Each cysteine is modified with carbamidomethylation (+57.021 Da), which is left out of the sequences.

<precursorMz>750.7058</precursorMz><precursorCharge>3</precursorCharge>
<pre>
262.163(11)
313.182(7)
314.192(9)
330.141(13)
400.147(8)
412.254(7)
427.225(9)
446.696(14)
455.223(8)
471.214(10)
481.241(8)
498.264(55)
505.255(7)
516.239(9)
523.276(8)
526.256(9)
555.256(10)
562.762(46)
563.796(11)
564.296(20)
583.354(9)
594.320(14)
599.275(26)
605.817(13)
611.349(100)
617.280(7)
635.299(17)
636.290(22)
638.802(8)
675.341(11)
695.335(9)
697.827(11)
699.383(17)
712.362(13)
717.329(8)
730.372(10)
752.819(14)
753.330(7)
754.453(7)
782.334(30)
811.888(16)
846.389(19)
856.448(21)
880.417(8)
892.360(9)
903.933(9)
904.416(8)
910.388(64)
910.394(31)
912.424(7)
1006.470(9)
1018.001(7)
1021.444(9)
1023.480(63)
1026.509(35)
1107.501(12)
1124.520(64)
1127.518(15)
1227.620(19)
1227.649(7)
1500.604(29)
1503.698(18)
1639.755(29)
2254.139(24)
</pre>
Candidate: AQLNAISGTGNVTIQM(+15.99)TDASNK (probable)
PTMs: oxidation on M16
Elemental formula: C91H156N28O36S
Precursor mass error: -0.1 ppm
Cleavages seen: 10 of 21
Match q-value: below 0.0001
Source protein: Outer membrane autotransporter barrel domain protein (Amuc_0687, B2UPY9)
Position in protein: 64-85
Precursor neutral mass: 2249.096 Da
Order taken from the database: A1-L3, S7-T9, G10-V12, T17-K22
Identified fragments:
ion	m/z
b3	313.18
int GTGN	330.14
int LNAI	412.25
b4	427.23
y8-H2O^2	446.70
b5-NH3	481.24
b5	498.26
y5-H2O	516.24
y10^2	562.76
a6	583.35
b6-NH3	594.32
b6	611.35
y6-H2O	617.28
y6	635.30
y13^2	697.83
y7	782.33
y8-CH4SO	846.39
b9	856.45
y18-NH3^2	903.93
y8	910.39
y9	1023.48
y10-NH3	1107.50
y10	1124.52
b13	1227.62
y16	1639.76

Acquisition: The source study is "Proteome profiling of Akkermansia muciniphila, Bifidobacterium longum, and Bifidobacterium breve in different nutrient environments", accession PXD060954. Species sampled: Akkermansia muciniphila ATCC BAA-835. Peptides were produced with trypsin as the protease. The spectra were recorded on timsTOF Pro.